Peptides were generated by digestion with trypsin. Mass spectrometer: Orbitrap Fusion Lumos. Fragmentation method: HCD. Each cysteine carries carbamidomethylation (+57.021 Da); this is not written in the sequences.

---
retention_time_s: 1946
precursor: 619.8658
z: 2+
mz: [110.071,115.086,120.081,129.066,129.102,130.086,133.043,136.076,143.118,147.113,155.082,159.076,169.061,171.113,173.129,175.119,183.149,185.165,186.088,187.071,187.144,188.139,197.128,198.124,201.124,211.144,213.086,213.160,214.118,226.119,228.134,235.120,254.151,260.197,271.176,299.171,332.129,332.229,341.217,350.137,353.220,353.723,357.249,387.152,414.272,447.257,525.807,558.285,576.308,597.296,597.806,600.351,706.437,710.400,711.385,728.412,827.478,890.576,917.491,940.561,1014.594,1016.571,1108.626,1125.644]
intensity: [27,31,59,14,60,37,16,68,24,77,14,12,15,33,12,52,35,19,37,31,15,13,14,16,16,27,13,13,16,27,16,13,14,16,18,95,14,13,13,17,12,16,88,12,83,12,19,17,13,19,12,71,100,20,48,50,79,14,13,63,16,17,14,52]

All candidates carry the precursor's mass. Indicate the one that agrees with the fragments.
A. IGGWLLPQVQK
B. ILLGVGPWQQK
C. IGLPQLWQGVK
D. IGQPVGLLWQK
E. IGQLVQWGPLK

E, that is, IGQLVQWGPLK. Counting the matched b and y ions gives 4 for A, 2 for B, 3 for C, 5 for D and 11 for E.

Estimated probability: 99%
Labelled peaks: 129.102 is y1-H2O | 130.086 is y1-NH3 | 143.118 is a2 | 147.113 is y1 | 155.082 is GP internal | 171.113 is b2 | 183.149 is PL-CO internal | 185.165 is LV-CO internal | 186.088 is GQ internal | 211.144 is PL internal | 213.160 is LV internal | 228.134 is VQ internal | 260.197 is y2 | 271.176 is a3 | 299.171 is b3 | 341.217 is QLV internal | 357.249 is y3 | 414.272 is y4 | 600.351 is y5 | 711.385 is y6-NH3 | 728.412 is y6 | 827.478 is y7 | 940.561 is y8 | 1108.626 is y10-NH3 | 1125.644 is y10